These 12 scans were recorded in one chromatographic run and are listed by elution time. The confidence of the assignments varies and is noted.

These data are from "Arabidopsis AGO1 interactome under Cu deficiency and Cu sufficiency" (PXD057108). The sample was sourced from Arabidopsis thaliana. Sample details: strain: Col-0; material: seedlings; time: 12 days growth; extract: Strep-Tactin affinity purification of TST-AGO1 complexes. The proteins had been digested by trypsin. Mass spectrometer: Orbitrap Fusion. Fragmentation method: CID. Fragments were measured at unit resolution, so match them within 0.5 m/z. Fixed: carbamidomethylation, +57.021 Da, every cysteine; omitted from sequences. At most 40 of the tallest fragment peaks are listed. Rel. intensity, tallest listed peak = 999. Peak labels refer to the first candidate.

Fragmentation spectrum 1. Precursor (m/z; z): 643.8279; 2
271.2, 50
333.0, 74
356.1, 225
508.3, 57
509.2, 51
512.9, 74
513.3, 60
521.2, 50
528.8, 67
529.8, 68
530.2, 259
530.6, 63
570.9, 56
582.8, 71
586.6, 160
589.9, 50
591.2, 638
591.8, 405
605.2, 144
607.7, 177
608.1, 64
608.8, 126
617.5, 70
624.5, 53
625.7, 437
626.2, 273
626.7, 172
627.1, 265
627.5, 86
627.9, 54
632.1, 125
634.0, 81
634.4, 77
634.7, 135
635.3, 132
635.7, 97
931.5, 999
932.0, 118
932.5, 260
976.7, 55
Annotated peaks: none
ID: unidentified

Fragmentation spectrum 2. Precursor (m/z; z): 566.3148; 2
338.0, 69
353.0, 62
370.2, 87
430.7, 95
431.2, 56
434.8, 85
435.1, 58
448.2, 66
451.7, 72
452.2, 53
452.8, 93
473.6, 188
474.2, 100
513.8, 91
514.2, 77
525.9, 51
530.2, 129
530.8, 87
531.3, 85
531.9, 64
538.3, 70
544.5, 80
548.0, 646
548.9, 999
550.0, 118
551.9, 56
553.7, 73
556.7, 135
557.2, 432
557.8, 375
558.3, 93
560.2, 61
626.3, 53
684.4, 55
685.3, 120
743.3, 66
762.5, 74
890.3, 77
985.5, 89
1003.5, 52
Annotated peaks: 448.2: y4; 762.5: y8; 890.3: y9; 1003.5: y10; 370.2: b3; 684.4: b7; 985.5: b10; 431.2: y4-NH3; 557.2: precursor-H2O²⁺
ID: KLQAGADMVAK (65%)

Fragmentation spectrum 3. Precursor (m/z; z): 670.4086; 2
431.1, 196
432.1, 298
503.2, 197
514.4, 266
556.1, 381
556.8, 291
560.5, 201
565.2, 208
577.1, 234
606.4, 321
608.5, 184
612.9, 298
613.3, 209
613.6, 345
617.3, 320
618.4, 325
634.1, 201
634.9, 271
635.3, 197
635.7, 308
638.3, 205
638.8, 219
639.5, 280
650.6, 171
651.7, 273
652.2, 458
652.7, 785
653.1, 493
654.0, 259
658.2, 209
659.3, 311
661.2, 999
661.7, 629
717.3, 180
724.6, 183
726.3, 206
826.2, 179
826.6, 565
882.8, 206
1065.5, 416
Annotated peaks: none
ID: no reliable match

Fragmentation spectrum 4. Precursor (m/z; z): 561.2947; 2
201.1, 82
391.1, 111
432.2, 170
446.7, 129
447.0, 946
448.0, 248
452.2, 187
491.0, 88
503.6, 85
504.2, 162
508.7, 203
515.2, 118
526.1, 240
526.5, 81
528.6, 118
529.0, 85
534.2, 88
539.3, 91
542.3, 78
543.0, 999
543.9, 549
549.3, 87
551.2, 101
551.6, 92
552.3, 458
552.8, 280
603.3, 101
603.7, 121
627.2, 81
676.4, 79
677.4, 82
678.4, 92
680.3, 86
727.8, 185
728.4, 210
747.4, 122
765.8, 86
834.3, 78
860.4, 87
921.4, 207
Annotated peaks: 391.1: y3; 504.2: y4; 603.3: y5; 747.4: y7; 834.3: y8; 921.4: y9; 201.1: b2; 432.2: b5; 552.3: precursor-H2O²⁺
ID: LSSSGSVISER (98%)

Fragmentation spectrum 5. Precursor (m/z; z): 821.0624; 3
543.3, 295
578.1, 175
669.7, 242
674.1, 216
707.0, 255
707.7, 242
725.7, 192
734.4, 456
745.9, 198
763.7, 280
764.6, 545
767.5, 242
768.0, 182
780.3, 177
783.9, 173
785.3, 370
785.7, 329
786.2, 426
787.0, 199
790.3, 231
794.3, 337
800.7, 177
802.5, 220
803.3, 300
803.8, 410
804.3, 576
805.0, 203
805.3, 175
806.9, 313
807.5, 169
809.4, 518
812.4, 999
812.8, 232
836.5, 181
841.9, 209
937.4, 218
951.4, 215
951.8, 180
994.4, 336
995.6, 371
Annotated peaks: 836.5: y8; 994.4: y10; 543.3: b6; 734.4: b14²⁺; 841.9: b17²⁺; 937.4: y9 or b9
ID: LADADGKEHVACSIGTGPVDSAYK (90%)

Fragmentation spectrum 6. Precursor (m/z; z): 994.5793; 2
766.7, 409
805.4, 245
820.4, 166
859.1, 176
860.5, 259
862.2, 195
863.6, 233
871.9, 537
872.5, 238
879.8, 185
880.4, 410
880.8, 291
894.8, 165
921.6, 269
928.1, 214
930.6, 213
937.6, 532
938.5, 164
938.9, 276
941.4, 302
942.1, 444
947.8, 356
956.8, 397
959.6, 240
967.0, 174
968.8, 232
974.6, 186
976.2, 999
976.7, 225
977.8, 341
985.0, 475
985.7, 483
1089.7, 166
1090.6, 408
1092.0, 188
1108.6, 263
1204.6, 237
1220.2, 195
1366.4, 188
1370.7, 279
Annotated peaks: none
ID: unknown

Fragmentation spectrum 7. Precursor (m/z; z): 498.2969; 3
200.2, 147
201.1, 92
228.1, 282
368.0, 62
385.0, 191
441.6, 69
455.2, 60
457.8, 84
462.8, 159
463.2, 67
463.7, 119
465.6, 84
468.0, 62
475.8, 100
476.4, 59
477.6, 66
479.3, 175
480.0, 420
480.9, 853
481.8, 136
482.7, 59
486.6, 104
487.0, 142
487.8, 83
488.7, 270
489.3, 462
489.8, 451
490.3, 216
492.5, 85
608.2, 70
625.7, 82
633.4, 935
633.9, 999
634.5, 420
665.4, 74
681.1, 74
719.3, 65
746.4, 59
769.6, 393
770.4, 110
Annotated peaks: none
ID: no peptide assigned

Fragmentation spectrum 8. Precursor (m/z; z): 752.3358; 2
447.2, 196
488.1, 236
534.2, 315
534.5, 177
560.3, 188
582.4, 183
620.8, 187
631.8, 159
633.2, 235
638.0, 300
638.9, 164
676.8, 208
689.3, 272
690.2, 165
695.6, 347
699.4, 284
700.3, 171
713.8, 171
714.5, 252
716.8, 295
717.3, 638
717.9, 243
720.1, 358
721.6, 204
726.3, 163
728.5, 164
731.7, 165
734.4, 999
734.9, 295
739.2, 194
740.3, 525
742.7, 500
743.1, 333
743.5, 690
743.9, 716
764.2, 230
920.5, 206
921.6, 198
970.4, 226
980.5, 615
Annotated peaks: 447.2: y4; 534.2: y5; 633.2: y6; 764.2: y7; 980.5: y9; 740.3: b7; 970.4: b9; 743.5: precursor-H2O²⁺
ID: SSTTFSEMVSDGQK (90%)

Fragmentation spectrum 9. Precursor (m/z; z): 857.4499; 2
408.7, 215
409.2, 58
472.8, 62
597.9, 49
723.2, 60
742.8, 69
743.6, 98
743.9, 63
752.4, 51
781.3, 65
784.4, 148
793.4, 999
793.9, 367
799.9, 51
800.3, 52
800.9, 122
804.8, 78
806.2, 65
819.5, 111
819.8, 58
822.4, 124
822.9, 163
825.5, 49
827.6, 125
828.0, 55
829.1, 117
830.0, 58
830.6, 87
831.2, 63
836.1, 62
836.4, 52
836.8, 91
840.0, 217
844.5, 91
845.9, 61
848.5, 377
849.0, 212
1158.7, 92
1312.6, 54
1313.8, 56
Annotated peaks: none
ID: none found

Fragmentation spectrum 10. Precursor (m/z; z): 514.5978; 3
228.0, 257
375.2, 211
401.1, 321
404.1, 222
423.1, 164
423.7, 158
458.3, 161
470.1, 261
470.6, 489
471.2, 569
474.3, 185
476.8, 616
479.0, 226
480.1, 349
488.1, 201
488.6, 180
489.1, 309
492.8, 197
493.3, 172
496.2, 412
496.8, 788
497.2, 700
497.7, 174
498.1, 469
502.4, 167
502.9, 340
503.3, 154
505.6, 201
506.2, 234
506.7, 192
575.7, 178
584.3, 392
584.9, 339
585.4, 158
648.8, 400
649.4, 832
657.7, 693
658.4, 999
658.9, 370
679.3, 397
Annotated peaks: none
ID: no peptide assigned

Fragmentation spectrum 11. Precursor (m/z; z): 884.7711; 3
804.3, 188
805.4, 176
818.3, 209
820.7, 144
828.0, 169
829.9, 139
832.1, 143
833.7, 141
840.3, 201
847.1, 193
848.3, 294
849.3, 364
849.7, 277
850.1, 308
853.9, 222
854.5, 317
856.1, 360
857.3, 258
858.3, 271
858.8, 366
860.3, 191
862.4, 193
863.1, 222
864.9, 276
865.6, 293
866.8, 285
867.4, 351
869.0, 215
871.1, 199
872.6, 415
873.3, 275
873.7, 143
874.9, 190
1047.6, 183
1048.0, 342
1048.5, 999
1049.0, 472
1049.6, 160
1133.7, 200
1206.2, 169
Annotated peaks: none
ID: no confident match

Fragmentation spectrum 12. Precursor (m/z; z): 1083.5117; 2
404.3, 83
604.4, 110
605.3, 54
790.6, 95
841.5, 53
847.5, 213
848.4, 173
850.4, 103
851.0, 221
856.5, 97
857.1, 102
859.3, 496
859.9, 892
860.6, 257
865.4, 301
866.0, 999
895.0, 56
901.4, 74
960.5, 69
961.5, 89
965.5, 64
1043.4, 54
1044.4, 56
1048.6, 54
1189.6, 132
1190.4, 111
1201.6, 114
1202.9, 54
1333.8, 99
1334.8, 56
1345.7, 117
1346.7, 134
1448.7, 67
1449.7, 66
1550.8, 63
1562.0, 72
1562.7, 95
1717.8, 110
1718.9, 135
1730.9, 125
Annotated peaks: none
ID: not identified